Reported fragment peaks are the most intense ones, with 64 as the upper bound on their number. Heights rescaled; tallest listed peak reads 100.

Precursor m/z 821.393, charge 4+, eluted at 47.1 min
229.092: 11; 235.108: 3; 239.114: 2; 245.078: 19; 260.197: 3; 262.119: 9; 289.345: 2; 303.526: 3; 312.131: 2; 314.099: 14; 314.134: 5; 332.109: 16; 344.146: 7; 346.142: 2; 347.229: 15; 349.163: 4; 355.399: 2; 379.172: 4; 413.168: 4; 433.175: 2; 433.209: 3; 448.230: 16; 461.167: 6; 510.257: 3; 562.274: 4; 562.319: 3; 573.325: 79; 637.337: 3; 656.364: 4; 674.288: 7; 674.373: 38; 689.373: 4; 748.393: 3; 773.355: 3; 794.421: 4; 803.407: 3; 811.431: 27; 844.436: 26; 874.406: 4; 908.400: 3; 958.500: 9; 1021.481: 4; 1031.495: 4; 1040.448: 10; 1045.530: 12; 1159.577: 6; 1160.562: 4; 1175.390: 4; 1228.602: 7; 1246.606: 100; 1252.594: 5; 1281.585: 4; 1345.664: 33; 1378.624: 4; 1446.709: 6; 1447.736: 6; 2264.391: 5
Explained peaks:
1246.606  y11
573.325  y5
674.373  y6
1345.664  y12
811.431  y7
245.078  internal DE
448.230  internal PNHV
332.109  internal DES
347.229  y3
314.099  internal DES-H2O
1045.530  y9
229.092  internal NN
1040.448  b9
262.119  internal FN
958.500  y8
344.146  b3
1228.602  y11-H2O
1159.577  y10
314.134  internal PES
1252.594  b11
413.168  b4-H2O
656.364  y6-H2O
349.163  internal PNH
689.373  internal PNHVIQ
260.197  y2
235.108  internal SF
239.114  internal HT
Top candidate: VDESFNPNHVIQNNNNTVSNSFHTPESIK
P(correct): 0.99
Modified residues: none
Calculated mass: 3281.5337 Da
Intensity explained: 78%
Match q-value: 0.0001
Source protein: Ras-associating domain-containing protein (A0A3Q0KQU8)
Location: 843-871
Organism: Schistosoma mansoni
Neutral mass: 3281.543 Da

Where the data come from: organism=Schistosoma mansoni. Sample conditions: material: esophageal fragment; time: adult, 45 days after mouse infection. Cleaved with trypsin.